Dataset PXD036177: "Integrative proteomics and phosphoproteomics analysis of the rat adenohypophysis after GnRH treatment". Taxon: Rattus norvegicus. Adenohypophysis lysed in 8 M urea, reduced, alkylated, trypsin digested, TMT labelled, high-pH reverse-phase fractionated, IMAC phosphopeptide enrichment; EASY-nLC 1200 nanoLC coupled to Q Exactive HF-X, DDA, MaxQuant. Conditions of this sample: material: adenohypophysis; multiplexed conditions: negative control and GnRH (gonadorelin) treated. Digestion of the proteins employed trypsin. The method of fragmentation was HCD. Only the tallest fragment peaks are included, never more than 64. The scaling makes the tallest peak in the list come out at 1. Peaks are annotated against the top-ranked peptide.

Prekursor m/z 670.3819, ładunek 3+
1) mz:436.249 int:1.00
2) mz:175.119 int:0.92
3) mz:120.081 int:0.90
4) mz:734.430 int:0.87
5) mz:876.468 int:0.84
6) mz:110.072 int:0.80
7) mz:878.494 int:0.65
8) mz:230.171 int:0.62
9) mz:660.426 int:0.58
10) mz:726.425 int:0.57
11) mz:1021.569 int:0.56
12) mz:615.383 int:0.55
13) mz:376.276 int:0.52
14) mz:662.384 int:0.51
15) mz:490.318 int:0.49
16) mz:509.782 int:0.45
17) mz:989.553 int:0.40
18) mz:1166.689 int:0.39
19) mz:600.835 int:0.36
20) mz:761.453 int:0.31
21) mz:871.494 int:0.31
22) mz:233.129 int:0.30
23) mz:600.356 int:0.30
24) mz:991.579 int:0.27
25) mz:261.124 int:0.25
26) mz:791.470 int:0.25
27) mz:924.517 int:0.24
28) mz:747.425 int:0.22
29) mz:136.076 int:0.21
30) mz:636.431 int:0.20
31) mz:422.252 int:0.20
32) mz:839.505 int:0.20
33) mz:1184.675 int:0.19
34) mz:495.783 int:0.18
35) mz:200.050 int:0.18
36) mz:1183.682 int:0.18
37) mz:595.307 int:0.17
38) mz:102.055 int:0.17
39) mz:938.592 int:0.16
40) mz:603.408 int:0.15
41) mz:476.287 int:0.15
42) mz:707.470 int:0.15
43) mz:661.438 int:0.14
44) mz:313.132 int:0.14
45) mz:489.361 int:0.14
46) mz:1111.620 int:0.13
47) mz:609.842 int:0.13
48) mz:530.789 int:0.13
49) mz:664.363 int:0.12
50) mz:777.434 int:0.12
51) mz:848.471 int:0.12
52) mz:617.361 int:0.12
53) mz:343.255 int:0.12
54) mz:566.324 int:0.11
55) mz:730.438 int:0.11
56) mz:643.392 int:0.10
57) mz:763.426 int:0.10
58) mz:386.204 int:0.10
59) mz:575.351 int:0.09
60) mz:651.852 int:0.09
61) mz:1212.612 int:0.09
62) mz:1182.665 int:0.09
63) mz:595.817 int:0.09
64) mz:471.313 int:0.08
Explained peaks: {"376.276": "y(1)", "490.318": "y(2)", "603.408": "y(3)", "660.426": "y(4)", "791.470": "y(5)", "878.494": "y(6)", "991.579": "y(7)", "734.430": "b(4)", "871.494": "b(5)", "436.249": "b(5)^2", "509.782": "b(6)^2", "566.324": "b(7)^2", "609.842": "b(8)^2", "643.392": "y(4)-17", "600.835": "b(8)-18^2", "110.072": "imm H", "120.081": "imm F", "136.076": "imm Y", "230.171": "tag ion"}
Best match: [+229.1629]-YLLDHFLSMGINK[+229.1629] - 99%
Mods: a TMT 6/10/11-plex tag on the N-terminus and a TMT 6/10/11-plex tag on K13
Mass error: +0.9 ppm
Matched intensity: 45%
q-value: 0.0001
Residues whose order the peaks leave open: Y1-D4